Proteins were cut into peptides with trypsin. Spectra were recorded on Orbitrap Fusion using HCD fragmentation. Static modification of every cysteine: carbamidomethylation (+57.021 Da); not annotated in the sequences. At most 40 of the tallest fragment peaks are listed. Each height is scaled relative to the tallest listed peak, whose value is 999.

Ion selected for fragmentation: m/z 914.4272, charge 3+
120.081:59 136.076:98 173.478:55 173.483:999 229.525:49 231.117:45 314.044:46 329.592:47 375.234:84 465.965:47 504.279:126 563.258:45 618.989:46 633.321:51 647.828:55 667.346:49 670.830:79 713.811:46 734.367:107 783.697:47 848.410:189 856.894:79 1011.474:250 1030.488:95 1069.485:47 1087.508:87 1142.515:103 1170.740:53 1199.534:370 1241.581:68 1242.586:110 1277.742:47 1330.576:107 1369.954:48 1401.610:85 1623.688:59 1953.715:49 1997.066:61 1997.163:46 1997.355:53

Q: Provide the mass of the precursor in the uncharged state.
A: 2740.260 Da, from (m/z − 1.00728) × 3.

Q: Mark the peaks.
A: y3 at 375.234; y5 at 633.321; y6 at 734.367; y7 at 848.410; y8 at 1011.474; y9 at 1142.515; y10 at 1199.534; y11 at 1330.576; y12 at 1401.610; b4 at 504.279; b5 at 667.346; b8 at 1030.488; b9 at 1087.508; b11 at 1241.581; b12²⁺ at 670.830; b16-H2O²⁺ at 856.894; imm(F) at 120.081; imm(Y) at 136.076

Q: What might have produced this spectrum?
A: KFEVYSFEGPGVAMGMYNTEESIR, probability 99%

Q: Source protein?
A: Isocitrate dehydrogenase [NADP] (CHLRE_04g214500v5, A0A2K3DTT8), residues 197 to 220.

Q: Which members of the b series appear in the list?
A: b4, b5, b8, b9, b11 and b12.